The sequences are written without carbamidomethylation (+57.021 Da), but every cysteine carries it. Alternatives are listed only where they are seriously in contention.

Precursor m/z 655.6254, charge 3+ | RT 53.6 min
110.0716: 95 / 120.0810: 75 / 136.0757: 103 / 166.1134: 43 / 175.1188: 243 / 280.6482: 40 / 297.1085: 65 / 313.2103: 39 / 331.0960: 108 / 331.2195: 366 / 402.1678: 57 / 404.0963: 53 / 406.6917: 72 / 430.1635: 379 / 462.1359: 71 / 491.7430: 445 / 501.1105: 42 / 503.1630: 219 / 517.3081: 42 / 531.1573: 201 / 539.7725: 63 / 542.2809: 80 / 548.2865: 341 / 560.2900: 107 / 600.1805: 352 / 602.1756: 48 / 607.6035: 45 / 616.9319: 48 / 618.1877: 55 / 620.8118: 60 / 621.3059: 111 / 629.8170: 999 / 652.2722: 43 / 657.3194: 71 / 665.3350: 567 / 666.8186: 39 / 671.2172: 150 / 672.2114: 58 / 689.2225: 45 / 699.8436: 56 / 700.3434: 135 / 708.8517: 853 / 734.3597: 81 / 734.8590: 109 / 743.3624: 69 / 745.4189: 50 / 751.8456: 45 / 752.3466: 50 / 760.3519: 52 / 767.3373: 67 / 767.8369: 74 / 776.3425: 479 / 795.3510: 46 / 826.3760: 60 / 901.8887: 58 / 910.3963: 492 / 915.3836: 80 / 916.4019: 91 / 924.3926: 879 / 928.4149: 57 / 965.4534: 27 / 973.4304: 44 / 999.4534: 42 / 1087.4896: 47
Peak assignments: 175.12 = y1 +R, 331.22 = y2 +R, 166.11 = y2(2+), 560.29 = y4 +ND, 280.65 = y4(2+), 406.69 = y6(2+) +HD, 491.74 = y8(2+) +GL, 548.29 = y9(2+) +L, 629.82 = y10(2+) +Y, 665.34 = y11(2+) +A, 708.85 = y12(2+) +S, 313.21 = y2-18, 542.28 = y4-18, 795.35 = y6-17, 965.45 = y8-17, 539.77 = y9-17(2+), 620.81 = y10-18(2+), 621.31 = y10-17(2+), 699.84 = y12-18(2+), 700.34 = y12-17(2+), 110.07 = imm(H), 136.08 = imm(Y)
Top hit: CEVCSAYLGLHDNDRR (firm)
Modified residues: only the fixed ones
Molecular formula: C79H125N27O28S2
Error: -4.3 ppm
Cleavages seen: 9 of 15
Observed mass: 1963.854 Da

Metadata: Sample origin: Homo sapiens. Fragmentation was carried out by HCD.